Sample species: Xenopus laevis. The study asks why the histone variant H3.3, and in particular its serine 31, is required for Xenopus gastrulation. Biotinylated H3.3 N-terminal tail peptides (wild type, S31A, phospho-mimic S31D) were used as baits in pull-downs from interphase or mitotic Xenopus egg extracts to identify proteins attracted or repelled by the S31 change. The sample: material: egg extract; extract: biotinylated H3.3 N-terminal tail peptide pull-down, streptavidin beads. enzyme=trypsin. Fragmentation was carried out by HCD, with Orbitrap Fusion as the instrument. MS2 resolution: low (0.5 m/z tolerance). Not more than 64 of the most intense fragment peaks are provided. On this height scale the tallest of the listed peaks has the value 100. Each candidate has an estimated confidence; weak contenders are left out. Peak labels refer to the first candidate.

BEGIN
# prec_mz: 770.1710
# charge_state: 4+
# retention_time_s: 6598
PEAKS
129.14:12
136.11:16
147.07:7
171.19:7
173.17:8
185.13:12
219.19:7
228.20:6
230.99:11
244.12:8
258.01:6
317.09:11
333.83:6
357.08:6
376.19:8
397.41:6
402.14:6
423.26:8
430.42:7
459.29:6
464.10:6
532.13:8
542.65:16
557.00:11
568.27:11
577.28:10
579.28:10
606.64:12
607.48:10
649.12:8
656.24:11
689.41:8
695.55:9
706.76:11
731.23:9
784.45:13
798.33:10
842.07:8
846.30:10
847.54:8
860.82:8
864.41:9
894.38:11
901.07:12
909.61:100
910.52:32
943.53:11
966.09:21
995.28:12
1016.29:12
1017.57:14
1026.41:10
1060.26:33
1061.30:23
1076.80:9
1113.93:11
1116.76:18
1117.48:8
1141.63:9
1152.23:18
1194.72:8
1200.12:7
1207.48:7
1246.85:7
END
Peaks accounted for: y1 at 147.07; y6 at 731.23; y16++ at 860.82; y17++ at 909.61; y18++ at 966.09; y20++ at 1060.26; y21++ at 1116.76; y22++ at 1152.23; b4 at 430.42; b5 at 577.28; b8 at 846.30; y1-H2O at 129.14; y2-H2O at 258.01; y7-H2O at 784.45; a2 at 173.17
Interpretation: ISNDFVVALSTLPAVDHQVVAVAARDLEK
P(correct): 90%
Not ruled out: none
Elemental formula: C137H225N37O43; Explained intensity: 36%; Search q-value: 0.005; Protein match: Trans-1,2-dihydrobenzene-1,2-diol dehydrogenase (dhdh, Q6DKE0); Protein positions: 13-41; Precursor neutral mass: 3076.655 Da